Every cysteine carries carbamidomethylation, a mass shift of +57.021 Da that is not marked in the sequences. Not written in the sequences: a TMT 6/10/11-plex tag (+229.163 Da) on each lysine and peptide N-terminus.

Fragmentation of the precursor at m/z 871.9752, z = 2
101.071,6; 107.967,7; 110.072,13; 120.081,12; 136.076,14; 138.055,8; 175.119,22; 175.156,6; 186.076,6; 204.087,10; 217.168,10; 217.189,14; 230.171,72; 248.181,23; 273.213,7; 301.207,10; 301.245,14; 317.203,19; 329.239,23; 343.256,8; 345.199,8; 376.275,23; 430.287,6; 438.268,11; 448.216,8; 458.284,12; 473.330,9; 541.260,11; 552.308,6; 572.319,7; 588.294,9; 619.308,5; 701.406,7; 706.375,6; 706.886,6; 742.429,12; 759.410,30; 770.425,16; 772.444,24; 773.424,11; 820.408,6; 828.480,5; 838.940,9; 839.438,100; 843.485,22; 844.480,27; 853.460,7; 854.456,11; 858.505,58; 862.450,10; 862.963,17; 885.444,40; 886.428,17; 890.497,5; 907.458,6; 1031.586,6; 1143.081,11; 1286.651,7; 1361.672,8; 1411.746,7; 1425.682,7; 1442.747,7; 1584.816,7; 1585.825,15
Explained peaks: 175.119 = y(1) | 858.505 = y(8) | 1442.747 = y(13) | 301.207 = b(1) | 438.268 = b(2) | 552.308 = b(3) | 770.425 = b(5) | 885.444 = b(6) | 619.308 = b(10)-18^2+ | 273.213 = a(1) | 862.963 = precursor-18^2+ | 110.072 = immonium H | 120.081 = immonium F | 230.171 = whole tag
Proposed peptides:
1. AHNAFDPSSVLLSR (probable)
Mods: only the fixed ones
Formula: C74[13C]4H124N21[15N]O23
Intensity explained: 31%
Source protein: Lysosomal Pro-X carboxypeptidase (Prcp, D4AA31)
Location: 458-471
Taxon: Rattus norvegicus
Neutral mass: 1741.936 Da

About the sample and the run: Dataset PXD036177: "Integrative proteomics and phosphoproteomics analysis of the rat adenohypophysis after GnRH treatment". Organism: Rattus norvegicus. Experimental condition: material: adenohypophysis; multiplexed conditions: negative control and GnRH (gonadorelin) treated. Protease for the digest: trypsin. Setup: Q Exactive HF, HCD.